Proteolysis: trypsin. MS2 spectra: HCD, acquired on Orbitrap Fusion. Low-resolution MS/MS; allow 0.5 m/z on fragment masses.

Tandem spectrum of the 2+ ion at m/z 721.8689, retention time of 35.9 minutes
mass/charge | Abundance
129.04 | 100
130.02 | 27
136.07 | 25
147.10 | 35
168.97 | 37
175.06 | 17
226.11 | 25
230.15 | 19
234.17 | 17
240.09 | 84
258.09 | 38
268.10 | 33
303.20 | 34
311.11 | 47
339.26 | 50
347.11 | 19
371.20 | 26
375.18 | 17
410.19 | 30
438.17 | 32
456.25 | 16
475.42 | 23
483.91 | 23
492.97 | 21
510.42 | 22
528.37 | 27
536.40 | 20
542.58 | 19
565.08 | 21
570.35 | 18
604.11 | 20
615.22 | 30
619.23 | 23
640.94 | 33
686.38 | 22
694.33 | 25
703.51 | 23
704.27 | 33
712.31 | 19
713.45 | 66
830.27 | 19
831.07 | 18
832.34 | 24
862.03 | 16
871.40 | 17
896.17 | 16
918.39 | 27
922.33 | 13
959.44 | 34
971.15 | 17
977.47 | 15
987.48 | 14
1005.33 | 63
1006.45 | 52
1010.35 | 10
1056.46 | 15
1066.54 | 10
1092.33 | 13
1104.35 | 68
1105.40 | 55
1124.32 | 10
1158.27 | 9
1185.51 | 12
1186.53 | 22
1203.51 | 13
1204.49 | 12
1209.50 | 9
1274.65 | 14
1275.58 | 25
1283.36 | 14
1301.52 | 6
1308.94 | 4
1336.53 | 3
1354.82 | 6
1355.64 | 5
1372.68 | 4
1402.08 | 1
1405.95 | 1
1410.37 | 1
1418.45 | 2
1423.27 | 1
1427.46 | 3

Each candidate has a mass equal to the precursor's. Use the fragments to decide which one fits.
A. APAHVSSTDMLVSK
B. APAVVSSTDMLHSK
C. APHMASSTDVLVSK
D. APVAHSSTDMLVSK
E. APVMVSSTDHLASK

Answer: B
Number of matched b and y ions: 10 for A, 19 for B, 7 for C, 10 for D and 7 for E.

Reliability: firm, 99%
Fragment ions:
129.04: y1-H2O
240.09: b3
1104.35: y10
1005.33: y9
1105.40: y10 M+1
1006.45: y9 M+1
339.26: b4
311.11: a4
168.97: b2
147.10: y1
959.44: b10
438.17: b5
410.19: a5
615.22: y5
918.39: y8
371.20: y3
1186.53: y11-NH3
686.38: y13 2+
712.31: y6-H2O
234.17: y2
987.48: y9-H2O
1274.65: y12
1203.51: y11
1204.49: y11 M+1
1185.51: y11-H2O
1209.50: b12
1354.82: y13-NH3
1355.64: y13-NH3 M+1